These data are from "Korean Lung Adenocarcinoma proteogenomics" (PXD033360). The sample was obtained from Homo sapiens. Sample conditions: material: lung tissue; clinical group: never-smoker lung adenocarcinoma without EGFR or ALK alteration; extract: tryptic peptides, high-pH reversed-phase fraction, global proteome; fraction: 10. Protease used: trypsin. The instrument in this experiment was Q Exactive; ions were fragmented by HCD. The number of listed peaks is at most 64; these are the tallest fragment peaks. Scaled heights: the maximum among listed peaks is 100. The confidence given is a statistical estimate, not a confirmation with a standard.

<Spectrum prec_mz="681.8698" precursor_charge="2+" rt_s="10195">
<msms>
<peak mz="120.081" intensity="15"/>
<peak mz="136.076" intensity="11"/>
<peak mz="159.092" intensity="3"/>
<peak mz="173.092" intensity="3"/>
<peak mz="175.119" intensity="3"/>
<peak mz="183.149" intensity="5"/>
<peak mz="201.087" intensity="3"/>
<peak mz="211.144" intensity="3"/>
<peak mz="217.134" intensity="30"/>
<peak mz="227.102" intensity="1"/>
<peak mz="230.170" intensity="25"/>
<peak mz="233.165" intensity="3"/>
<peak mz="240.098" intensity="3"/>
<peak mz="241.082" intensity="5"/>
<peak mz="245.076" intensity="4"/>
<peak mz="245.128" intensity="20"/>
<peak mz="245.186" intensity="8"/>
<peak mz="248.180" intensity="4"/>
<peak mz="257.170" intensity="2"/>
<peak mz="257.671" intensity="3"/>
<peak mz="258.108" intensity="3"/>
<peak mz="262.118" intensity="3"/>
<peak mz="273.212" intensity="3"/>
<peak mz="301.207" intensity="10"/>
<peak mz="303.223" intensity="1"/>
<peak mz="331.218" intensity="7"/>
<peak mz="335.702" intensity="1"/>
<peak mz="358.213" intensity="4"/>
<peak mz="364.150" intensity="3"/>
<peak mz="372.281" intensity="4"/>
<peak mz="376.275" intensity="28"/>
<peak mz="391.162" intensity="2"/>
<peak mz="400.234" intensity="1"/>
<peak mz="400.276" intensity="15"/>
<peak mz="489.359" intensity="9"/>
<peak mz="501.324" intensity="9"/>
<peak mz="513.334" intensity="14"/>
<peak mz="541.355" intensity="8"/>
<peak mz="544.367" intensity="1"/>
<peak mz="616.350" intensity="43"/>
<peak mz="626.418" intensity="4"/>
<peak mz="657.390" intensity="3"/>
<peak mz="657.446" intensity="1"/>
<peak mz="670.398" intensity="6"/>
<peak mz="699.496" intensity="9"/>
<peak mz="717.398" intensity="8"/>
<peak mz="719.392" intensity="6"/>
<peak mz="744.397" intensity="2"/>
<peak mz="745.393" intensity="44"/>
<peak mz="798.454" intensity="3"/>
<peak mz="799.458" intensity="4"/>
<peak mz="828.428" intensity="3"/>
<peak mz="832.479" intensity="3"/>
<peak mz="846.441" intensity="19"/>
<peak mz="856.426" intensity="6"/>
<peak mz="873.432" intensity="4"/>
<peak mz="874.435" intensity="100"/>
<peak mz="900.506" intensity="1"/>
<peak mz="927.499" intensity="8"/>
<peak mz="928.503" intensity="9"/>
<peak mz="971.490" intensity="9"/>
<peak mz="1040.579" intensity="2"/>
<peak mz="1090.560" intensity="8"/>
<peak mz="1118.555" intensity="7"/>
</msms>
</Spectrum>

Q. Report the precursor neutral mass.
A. The value is 1361.725 Da, the product of (m/z − 1.00728) and 2.

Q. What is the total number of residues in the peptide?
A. Residues: 10.

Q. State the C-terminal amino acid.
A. Leucine or isoleucine (L/I)

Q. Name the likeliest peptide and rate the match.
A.
1) (tmt)-AVTDEEPFLI (99%)

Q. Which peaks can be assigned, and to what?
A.
| m/z | ion |
|---|---|
| 120.081 | F immonium |
| 217.134 | internal PF-28 |
| 227.102 | internal EP |
| 230.170 | whole tag |
| 245.076 | internal DE |
| 245.128 | internal PF |
| 245.186 | y2 |
| 273.212 | a1 |
| 301.207 | b1 |
| 358.213 | internal PFL |
| 372.281 | a2 |
| 400.276 | b2 |
| 501.324 | b3 |
| 616.350 | b4 |
| 717.398 | a5 |
| 745.393 | b5 |
| 846.441 | a6 |
| 856.426 | b6-18 |
| 874.435 | b6 |
| 971.490 | b7 |
| 1090.560 | a8 |
| 1118.555 | b8 |

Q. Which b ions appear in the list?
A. b1, b2, b3, b4, b5, b6, b7 and b8.

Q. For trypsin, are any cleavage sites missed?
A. None.

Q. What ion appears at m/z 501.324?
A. m/z 501.324: b3, the first 3 residues (AVT), charge 1+.